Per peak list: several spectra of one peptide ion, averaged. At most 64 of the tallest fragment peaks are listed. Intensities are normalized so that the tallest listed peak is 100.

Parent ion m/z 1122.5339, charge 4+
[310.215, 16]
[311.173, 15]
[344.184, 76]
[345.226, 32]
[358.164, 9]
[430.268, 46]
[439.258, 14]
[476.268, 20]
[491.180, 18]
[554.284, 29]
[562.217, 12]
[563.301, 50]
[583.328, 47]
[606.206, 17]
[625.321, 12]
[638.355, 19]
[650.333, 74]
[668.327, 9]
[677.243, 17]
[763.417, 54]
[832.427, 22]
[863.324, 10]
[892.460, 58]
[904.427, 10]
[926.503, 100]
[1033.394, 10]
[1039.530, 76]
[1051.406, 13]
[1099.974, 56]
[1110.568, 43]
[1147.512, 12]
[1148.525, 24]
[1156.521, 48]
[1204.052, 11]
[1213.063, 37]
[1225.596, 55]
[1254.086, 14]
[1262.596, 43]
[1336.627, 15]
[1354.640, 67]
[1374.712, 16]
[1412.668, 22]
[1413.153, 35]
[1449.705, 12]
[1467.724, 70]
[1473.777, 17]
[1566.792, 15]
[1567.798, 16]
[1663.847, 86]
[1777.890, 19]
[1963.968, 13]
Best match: APDYDDWSTPSELGHAGLNGDILVWNPVLEDAFELSSMGIR, probability 0.99
Mods: none | Formula: C200H296N50O66S | Matched intensity: 74% | From protein: Aspartate--ammonia ligase (asnA, P00963) | Position in protein: 215-255 | Stretches of unproven order: A1-D5, S8-T9, P10-D21, G39-R41
Fragment assignments:
- y15, 1663.847
- y9, 1039.530
- y6, 650.333
- y13, 1467.724
- y12, 1354.640
- y8, 892.460
- b21^2+, 1099.974
- y11, 1225.596
- y7, 763.417
- y5, 563.301
- b22^2+, 1156.521
- y10, 1110.568
- b24^2+, 1262.596
- b23^2+, 1213.063
- y3, 345.226
- internal PVLED, 554.284
- y15^2+, 832.427
- y4, 476.268
- y16, 1777.890
- internal PDYD, 491.180
- internal PDYDD, 606.206
- b6, 677.243
- internal PVL, 310.215
- y14 iso1, 1567.798
- internal NPV, 311.173
- y12-18, 1336.627
- y14, 1566.792
- internal PVLE, 439.258
- b24-17^2+, 1254.086
- b9, 1051.406
- y17, 1963.968
- b5, 562.217
- y13-18, 1449.705
- b22-18^2+, 1147.512
- internal PVLEDA, 625.321
- b23-18^2+, 1204.052
- b7, 863.324
- b9-18, 1033.394
- internal LED, 358.164

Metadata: Species: Escherichia coli. Fragmented by HCD.